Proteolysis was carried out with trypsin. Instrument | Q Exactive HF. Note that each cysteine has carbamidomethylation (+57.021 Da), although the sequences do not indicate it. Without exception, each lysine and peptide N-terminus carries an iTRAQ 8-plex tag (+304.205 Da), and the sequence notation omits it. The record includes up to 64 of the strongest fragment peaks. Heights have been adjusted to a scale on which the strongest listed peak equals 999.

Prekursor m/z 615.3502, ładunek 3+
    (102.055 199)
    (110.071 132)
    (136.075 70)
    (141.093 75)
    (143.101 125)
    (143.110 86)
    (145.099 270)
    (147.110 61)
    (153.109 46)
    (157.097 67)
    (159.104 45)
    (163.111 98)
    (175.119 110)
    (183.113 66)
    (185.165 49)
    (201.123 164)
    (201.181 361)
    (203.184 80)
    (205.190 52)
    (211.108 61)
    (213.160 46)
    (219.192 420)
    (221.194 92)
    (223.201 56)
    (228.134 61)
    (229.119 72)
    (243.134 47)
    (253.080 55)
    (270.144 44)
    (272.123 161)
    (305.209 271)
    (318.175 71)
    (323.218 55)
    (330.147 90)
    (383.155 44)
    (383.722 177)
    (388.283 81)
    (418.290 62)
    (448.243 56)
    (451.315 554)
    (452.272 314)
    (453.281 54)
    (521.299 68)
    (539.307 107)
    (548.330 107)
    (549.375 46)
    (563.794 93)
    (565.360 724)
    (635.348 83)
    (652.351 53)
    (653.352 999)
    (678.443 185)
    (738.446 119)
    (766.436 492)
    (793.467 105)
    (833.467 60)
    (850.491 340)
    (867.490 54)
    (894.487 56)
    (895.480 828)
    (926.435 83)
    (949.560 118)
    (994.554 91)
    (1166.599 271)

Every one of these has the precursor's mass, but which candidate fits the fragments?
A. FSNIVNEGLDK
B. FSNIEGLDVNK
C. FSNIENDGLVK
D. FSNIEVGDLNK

Answer: D
Matched fragment ions of the b and y series: 4 for A, 7 for B, 6 for C and 12 for D.

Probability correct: 99%
Identified fragments: 451.32 -> y1; 565.36 -> y2; 678.44 -> y3; 793.47 -> y4; 850.49 -> y5; 949.56 -> y6; 539.31 -> b2; 653.35 -> b3; 766.44 -> b4; 895.48 -> b5; 994.55 -> b6; 1166.60 -> b8; 548.33 -> y2-NH3; 833.47 -> y5-NH3; 521.30 -> b2-H2O; 635.35 -> b3-H2O; 738.45 -> a4; 867.49 -> a5; 157.10 -> int VG; 201.12 -> int EV-CO; 211.11 -> int EV-H2O; 228.13 -> int NI; 229.12 -> int EV; 243.13 -> int IE; 272.12 -> int VGD; 102.06 -> Imm-E